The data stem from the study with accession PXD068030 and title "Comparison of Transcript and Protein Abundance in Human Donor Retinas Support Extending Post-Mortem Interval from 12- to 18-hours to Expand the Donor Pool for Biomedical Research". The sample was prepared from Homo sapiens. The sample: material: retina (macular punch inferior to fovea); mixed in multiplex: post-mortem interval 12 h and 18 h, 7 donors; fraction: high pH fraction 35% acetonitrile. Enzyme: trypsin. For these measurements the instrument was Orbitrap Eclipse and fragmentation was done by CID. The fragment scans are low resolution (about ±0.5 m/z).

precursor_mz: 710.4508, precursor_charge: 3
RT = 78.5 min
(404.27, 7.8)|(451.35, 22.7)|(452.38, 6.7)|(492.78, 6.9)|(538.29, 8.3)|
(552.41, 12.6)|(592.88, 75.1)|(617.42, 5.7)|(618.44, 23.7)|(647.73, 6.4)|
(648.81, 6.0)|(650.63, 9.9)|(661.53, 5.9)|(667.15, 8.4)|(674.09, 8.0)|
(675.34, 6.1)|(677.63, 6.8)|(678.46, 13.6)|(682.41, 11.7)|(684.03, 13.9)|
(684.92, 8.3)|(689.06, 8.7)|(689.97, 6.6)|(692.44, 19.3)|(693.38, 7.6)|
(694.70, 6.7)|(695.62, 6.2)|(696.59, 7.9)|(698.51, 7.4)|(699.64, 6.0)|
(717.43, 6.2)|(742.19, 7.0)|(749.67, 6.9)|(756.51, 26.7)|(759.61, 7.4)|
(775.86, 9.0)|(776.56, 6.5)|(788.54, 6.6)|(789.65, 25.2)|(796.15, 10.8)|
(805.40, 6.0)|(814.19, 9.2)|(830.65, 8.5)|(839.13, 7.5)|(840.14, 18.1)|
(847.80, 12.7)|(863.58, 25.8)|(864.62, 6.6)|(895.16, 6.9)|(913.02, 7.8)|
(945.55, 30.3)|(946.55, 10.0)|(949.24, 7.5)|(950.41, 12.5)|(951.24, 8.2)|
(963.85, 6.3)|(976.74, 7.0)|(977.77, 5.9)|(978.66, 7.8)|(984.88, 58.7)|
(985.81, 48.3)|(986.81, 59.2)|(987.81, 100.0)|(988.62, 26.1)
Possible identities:
- [TMTpro]-VVDVLDSIK[TMTpro]TK[TMTpro], probability 99%
PTMs: a TMTpro tag on the N-terminus, a TMTpro tag on K9 and a TMTpro tag on K11
Elemental formula: C78[13C]21H172N16[15N]6O27
Calculated mass: 2128.3289 Da
Bond coverage: 9 of 10
Protein: Carbonic anhydrase 2 (CA2, P00918)
Residues: 159-169
Protein's organism: Homo sapiens
Observed mass: 2128.331 Da
Residues the ladder does not order: S7-I8
Peaks accounted for:
  404.27 b1+
  451.35 y1+
  452.38 y1+ isotope
  552.41 y2+
  592.88 y5++
  618.44 b3+
  650.63 y6++
  717.43 b4+
  756.51 y8++
  789.65 b9++
  814.19 y9++
  830.65 b5+
  840.14 b10++
  863.58 y10++
  945.55 b6+
  946.55 b6+ isotope
  984.88 y3+